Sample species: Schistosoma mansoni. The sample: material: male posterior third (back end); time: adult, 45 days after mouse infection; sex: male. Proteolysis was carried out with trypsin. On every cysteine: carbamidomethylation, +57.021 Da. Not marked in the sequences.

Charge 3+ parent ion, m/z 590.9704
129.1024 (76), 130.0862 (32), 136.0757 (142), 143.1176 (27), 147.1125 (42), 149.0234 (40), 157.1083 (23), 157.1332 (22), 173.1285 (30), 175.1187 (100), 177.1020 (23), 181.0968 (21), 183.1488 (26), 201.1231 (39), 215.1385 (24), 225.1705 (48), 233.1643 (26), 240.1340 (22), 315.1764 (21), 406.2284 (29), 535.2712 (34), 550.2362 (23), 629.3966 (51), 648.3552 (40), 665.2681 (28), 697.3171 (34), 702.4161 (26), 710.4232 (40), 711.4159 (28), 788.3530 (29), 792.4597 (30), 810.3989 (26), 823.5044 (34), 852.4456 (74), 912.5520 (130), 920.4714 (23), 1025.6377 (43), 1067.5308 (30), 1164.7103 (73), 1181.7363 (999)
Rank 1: QKAEEYGIGFLETSAK (high, 90%)
Error: +3.3 ppm | Explained intensity: 21% | Backbone bonds with an ion: 5 of 15 | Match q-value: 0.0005 | Protein: Ras-related protein Rab-13 (Q26554) | Residues: 139-154 | Taxon: Schistosoma mansoni | Measured neutral mass: 1769.889 Da | Order not fixed by the main ion series: Q1-I8, G9-F10, T13-A15
Assignments: 129.10 is y(1)-H2O+; 130.09 is y(1)-NH3+; 136.08 is immonium Y; 147.11 is y(1)+; 201.12 is y(2)-NH3+; 240.13 is b(2)-NH3+; 406.23 is y(4)+; 535.27 is y(5)+; 648.36 is y(6)+; 788.35 is b(7)-H2O+; 852.45 is y(8)+
Looks chimeric with: RIPITELLAR, 2+, precursor 591.37. Ions: 175.12 is y(1)+; 702.42 is y(6)+; 710.42 is b(6)+; 823.50 is b(7)+; 912.55 is y(8)+; 1025.64 is y(9)+